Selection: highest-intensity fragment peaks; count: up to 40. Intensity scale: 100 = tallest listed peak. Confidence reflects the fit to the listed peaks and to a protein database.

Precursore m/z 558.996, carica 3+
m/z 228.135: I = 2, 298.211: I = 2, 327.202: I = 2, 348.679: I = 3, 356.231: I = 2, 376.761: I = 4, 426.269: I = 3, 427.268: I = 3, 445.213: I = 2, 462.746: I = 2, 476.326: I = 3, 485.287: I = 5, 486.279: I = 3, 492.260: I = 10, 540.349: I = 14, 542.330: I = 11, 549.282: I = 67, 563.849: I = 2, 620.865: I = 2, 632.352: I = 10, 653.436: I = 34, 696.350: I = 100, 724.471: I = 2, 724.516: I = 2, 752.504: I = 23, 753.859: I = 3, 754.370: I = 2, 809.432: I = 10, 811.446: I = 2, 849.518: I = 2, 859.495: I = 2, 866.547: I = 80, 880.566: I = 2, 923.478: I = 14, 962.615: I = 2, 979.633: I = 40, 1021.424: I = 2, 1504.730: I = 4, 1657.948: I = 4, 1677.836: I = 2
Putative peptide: KVQAILVNIFGGIM(ox)R
Estimated confidence: almost certain
Modified residues: oxidation on M14; Formula: C76H131N21O19S; Source protein: Succinate--CoA ligase [ADP-forming] subunit beta, mitochondrial (Sucla2, Q9Z2I9); Taxon: Mus musculus; Stretches of unproven order: K1-Q3, G12-R15
What each peak is: 228.135 = int VQ, 298.211 = int AIL, 327.202 = int LVN, 348.679 = y6²⁺, 356.231 = b3, 376.761 = b7²⁺, 426.269 = int QAIL, 427.268 = b4, 485.287 = y5-CH4SO, 492.260 = y4, 540.349 = b5, 549.282 = y5, 563.849 = b10²⁺, 632.352 = y6-CH4SO, 653.436 = b6, 696.350 = y6, 752.504 = b7, 809.432 = y7, 849.518 = b8-NH3, 866.547 = b8, 923.478 = y8, 962.615 = b9-NH3, 979.633 = b9

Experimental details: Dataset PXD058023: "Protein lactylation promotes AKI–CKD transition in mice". Species sampled: Mus musculus. Sample conditions: material: kidney. Proteins were subjected to digestion with trypsin. The instrument in this experiment was timsTOF Pro. Multiply charged fragments may be listed at their singly charged m/z, since the data were charge-deconvoluted.